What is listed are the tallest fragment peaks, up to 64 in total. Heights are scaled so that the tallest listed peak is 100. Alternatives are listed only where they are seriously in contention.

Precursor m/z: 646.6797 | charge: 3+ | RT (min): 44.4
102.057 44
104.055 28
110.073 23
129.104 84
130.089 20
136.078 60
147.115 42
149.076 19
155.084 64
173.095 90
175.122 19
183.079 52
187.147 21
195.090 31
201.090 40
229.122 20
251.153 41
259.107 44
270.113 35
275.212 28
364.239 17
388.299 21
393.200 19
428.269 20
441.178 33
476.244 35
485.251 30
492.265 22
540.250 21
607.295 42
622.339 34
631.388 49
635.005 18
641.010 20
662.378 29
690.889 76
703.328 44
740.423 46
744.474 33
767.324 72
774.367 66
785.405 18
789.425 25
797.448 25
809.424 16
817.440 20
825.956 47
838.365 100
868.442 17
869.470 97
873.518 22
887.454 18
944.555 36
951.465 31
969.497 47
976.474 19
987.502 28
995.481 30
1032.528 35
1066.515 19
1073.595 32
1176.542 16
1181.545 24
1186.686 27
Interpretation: EASGNVGHLEAEINELKK - near certain
Elemental formula: C82H136N24O30
Calculated mass: 1936.9854 Da
Intensity explained: 54%
Backbone bonds with an ion: 15 of 17
Peak assignments:
* 869.47 = y16++
* 173.10 = a2
* 129.10 = y1-H2O
* 690.89 = y12++
* 183.08 = b2-H2O
* 631.39 = y5
* 825.96 = y15++
* 740.42 = y13++
* 259.11 = int SGN
* 102.06 = a1
* 147.12 = y1
* 251.15 = int HL
* 201.09 = b2
* 944.56 = y8
* 270.11 = b3-H2O
* 441.18 = b5-H2O
* 744.47 = y6
* 1073.60 = y9
* 195.09 = int GH
* 662.38 = y11++
* 275.21 = y2
* 1186.69 = y10
* 797.45 = y14++
* 110.07 = immonium H
* 873.52 = y7
* 540.25 = b6-H2O
* 388.30 = y3
* 641.01 = prec-NH3+++
* 130.09 = y1-NH3
* 817.44 = y15-NH3++
* 887.45 = b17-H2O++
* 1176.54 = b12-H2O

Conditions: Recorded for this sample: material: bacterial cells; medium: meat simulation medium; time: exponential growth phase. Cleaved with trypsin. Fragment spectra were generated by HCD and measured on Q Exactive HF-X.